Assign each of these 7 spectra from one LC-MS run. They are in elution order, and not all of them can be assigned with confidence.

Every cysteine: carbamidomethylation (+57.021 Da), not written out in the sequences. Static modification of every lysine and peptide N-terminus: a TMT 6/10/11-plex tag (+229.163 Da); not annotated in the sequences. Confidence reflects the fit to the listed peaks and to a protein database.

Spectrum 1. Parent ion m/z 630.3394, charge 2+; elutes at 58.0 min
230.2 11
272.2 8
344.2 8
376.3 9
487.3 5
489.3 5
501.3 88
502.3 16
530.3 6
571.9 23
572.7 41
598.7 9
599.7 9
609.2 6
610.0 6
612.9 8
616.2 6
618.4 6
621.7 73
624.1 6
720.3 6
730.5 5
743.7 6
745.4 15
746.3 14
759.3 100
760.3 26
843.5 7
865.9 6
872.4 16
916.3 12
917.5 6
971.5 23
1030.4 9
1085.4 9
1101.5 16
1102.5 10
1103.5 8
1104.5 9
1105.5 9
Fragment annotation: 501.3 -> y4, 730.5 -> y6, 916.3 -> y7, 344.2 -> b1, 530.3 -> b2, 759.3 -> b4, 872.4 -> b5, 971.5 -> b6, 1085.4 -> b7, 272.2 -> y2-NH3, 621.7 -> p-H2O++, 760.3 -> b4 iso1, 917.5 -> y7 iso1
Best hit: NWNDLVNR
Estimated probability: 98%
Theoretical neutral mass: 1258.6621 Da; Precursor error: +1.7 ppm; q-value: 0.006; Source protein: Dihydrolipoamide acetyltransferase component of pyruvate dehydrogenase complex (odhB, B1X5B8); Residues the ladder does not order: N3-D4

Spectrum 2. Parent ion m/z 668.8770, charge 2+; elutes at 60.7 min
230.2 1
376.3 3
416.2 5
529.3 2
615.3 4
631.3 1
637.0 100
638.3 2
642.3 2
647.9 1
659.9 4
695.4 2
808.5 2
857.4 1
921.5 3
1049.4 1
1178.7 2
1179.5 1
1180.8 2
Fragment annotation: 416.2 -> y3, 921.5 -> b7, 1049.4 -> b8, 659.9 -> p-H2O++
Best hit: EAFGLSSQIR
Estimated probability: 30%
Other possibilities: something else, probability 70%

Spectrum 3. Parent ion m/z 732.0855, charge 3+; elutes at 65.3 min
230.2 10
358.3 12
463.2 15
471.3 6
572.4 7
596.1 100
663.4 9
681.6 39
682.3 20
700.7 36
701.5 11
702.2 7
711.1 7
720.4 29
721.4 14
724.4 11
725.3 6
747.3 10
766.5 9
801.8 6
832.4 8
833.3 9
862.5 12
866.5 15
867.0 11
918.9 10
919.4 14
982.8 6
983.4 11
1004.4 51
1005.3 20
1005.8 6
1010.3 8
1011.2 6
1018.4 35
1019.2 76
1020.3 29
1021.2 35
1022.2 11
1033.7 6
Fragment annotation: 463.2 -> y2, 663.4 -> y4, 720.4 -> y5, 833.3 -> y6, 596.1 -> y7++, 682.3 -> y9++, 747.3 -> y10++, 862.5 -> y12++, 919.4 -> y13++, 471.3 -> b2, 572.4 -> b3, 832.4 -> b5, 1004.4 -> b7, 681.6 -> b8++, 766.5 -> b10++, 801.8 -> b11++, 866.5 -> b12++, 702.2 -> y5-H2O, 358.3 -> b1 or y1-H2O, 721.4 -> y5 iso1, 1005.3 -> b7 iso1
Best hit: QLTEMGDKIGAESK
Estimated probability: 99%
Theoretical neutral mass: 2193.2284 Da; Precursor error: +2.9 ppm; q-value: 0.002; Source protein: Chaperone protein DnaK (dnaK, B1X4G7); Residues the ladder does not order: G6-D7, S13-K14

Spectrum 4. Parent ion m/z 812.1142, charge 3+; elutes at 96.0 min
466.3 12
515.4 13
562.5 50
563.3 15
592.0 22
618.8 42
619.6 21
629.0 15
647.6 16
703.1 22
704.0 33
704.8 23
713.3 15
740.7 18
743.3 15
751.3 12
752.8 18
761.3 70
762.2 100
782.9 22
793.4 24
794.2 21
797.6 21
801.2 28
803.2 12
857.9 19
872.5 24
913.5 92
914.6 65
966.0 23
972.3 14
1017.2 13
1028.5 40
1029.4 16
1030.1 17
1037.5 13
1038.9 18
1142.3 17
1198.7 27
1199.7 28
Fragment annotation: 515.4 -> y4, 913.5 -> y8, 1028.5 -> y9, 1198.7 -> y11, 713.3 -> y13++, 743.3 -> b6, 872.5 -> b7, 562.5 -> b9++, 618.8 -> b10++, 704.0 -> b12++, 761.3 -> b13++, 1017.2 -> b18++, 647.6 -> b11++ or y12-H2O++, 914.6 -> y8 iso1, 1029.4 -> y9 iso1
Best hit: SAVANAEHNLGLDPSTLIINR
Estimated probability: 98%
Theoretical neutral mass: 2433.3179 Da; Precursor error: +1.2 ppm; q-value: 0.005; Source protein: Large ribosomal subunit protein uL22c (rpl22, B1X503); Residues the ladder does not order: S1-A6, G11-L12, P14-L17, I19-R21

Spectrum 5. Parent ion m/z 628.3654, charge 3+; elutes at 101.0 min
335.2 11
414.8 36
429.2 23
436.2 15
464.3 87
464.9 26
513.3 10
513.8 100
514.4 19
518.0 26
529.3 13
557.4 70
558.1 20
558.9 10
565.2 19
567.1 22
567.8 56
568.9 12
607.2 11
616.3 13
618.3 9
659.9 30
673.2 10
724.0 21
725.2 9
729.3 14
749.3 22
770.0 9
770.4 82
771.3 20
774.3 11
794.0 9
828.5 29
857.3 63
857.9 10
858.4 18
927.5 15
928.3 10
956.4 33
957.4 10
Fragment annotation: 673.2 -> y7, 770.4 -> y8, 857.3 -> y9, 429.2 -> y9++, 956.4 -> y10, 616.3 -> b4, 729.3 -> b5, 828.5 -> b6, 414.8 -> b6++, 927.5 -> b7, 464.3 -> b7++, 513.8 -> b8++, 557.4 -> b9++, 770.0 -> b14++, 771.3 -> y8 iso1, 928.3 -> b7 iso1, 957.4 -> y10 iso1
Best hit: SLGEIVVVSPDVGGVAR
Estimated probability: 99%
Theoretical neutral mass: 1882.0727 Da; Precursor error: +0.9 ppm; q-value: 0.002; Source protein: ribose-phosphate diphosphokinase (prsA, B1X5H8); Residues the ladder does not order: S1-E4, D11-G14, V15-R17

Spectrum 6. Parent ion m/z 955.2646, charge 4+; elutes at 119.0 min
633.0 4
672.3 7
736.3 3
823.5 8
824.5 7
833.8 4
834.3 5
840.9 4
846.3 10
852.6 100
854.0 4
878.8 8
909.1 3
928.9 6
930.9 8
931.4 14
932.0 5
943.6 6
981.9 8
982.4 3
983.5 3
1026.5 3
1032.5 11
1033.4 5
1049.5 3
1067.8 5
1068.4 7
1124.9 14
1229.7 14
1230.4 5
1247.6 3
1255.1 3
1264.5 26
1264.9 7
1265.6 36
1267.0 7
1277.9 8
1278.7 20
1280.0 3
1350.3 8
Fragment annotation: 931.4 -> y13++, 981.9 -> y14++, 1032.5 -> y15++, 1067.8 -> y16++, 1229.7 -> y19++, 1277.9 -> y20++, 852.6 -> y20+++, 736.3 -> b4, 823.5 -> b5, 1049.5 -> b7, 1264.5 -> b10, 878.8 -> b15++, 846.3 -> y20-H2O+++
Best hit: YELTSPEAGSPPILATTPIFDM[Oxidation]ELPQRLEK
Estimated probability: 90%
Theoretical neutral mass: 3817.0265 Da; Precursor error: +0.7 ppm; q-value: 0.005; Source protein: ATP-dependent zinc metalloprotease FtsH (ftsH, B1X3R4); Residues the ladder does not order: Y1-T4, P6-E7, A8-S10, P12-L14, P18-K30

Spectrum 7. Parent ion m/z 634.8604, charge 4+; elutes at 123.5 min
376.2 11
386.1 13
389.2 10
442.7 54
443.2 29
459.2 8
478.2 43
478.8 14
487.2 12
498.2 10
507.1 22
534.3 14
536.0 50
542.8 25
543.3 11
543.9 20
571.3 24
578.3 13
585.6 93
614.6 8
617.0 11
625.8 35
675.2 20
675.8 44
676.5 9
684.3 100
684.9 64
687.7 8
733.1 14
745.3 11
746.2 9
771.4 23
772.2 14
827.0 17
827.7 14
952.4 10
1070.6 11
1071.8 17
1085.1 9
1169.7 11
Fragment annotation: 745.3 -> y6, 542.8 -> y9++, 684.3 -> y12++, 827.0 -> y15++, 771.4 -> b5, 442.7 -> b6++, 1070.6 -> b8, 536.0 -> b8++, 1169.7 -> b9, 585.6 -> b9++, 498.2 -> y4-H2O
Best hit: TLIDVLADVPSVPNQTQEVIR
Estimated probability: 90%
Theoretical neutral mass: 2535.4111 Da; Precursor error: +0.5 ppm; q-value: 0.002; Source protein: dihydroxy-acid dehydratase (ilvD, B1X452); Residues the ladder does not order: T1-V5, A7-D8, P10-V12, P13-Q15, T16-R21

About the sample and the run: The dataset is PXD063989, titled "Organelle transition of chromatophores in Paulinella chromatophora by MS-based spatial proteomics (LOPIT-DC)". Sampled organism(s): Paulinella chromatophora. Conditions of this sample: material: cells; channels: 10 differential centrifugation fractions plus whole cell lysate. Protease used: trypsin. The fragmentation method was CID, and the measurements were made on Orbitrap Fusion Lumos. Fragments were measured at unit resolution, so match them within 0.5 m/z.